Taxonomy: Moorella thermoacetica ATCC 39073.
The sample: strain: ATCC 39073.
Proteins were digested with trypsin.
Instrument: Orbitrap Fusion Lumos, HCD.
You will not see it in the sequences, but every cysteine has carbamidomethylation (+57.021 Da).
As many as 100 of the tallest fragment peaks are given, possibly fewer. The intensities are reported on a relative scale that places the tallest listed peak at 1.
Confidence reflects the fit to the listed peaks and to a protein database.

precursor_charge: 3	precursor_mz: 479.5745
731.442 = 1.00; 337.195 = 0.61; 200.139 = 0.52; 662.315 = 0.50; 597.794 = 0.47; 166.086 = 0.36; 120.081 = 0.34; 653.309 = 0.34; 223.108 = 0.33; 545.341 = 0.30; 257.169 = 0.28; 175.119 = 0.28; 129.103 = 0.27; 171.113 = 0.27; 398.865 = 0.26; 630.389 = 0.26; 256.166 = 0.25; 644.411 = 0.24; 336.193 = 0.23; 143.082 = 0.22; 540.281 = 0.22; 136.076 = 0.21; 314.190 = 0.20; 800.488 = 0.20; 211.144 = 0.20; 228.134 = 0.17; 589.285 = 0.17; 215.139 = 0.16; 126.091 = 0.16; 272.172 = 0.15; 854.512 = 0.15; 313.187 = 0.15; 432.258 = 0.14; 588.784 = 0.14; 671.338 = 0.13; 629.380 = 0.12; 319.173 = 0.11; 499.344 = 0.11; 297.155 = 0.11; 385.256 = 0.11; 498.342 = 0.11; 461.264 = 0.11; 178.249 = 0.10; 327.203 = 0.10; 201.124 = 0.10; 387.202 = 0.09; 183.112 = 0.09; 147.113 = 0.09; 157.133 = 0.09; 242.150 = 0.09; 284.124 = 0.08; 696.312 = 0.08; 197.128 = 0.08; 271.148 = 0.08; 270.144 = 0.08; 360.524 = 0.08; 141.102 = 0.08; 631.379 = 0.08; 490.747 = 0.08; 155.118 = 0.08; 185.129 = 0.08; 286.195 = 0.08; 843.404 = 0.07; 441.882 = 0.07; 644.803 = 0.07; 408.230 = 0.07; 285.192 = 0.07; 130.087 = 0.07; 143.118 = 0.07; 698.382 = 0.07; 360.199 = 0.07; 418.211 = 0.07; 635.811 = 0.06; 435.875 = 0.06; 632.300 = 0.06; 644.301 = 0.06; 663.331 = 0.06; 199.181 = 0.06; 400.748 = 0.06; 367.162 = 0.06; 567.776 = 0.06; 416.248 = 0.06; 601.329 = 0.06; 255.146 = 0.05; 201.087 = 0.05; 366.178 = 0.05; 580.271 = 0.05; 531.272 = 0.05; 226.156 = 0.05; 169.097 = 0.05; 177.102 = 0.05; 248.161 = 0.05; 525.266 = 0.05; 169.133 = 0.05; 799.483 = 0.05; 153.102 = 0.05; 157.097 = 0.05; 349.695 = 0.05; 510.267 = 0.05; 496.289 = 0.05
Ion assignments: 175.12 [y1+], 360.20 [y4+], 490.75 [y9++], 540.28 [y10++], 360.52 [y10+++], 597.79 [y11++], 398.87 [y11+++], 662.32 [y12++], 441.88 [y12+++], 531.27 [y10-H2O++], 588.78 [y11-H2O++], 589.29 [y11-NH3++], 653.31 [y12-H2O++], 215.14 [a2+]
First choice: IEDVVLIQEGGAR with a calcium ion in place of two protons (+37.947 Da) (unlocalised) (confidence 60%)